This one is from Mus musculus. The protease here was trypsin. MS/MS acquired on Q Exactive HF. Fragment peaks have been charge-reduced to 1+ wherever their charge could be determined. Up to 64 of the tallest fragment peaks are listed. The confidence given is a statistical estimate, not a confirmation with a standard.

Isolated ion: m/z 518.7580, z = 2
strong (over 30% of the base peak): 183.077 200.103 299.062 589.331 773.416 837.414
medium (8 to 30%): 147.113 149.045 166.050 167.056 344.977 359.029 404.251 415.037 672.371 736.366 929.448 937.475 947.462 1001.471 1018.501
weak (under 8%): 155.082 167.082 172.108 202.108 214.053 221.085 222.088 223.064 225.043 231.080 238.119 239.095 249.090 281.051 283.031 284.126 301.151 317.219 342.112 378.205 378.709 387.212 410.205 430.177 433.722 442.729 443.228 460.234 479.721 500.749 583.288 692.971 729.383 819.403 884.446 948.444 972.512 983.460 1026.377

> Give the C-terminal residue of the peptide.
Lysine (K)

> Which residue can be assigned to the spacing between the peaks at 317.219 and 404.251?
Gap 87.032: serine (S), residue mass 87.032.

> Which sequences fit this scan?
AQTM(+15.99)ANSGIK, 99%

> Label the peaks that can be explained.
147.11 is y1+ | 172.11 is a2+ | 183.08 is b2-NH3+ | 200.10 is b2+ | 231.08 is internal TM(+15.99)-H2O | 249.09 is internal TM(+15.99) | 284.13 is b3-NH3+ | 301.15 is b3+ | 317.22 is y3+ | 404.25 is y4+ | 410.21 is y8-H2O++ | 430.18 is b4-H2O+ | 589.33 is y6+ | 672.37 is y7-CH4SO+ | 736.37 is y7+ | 773.42 is y8-CH4SO+ | 819.40 is y8-H2O+ | 837.41 is y8+ | 947.46 is y9-H2O+ | 948.44 is y9-NH3+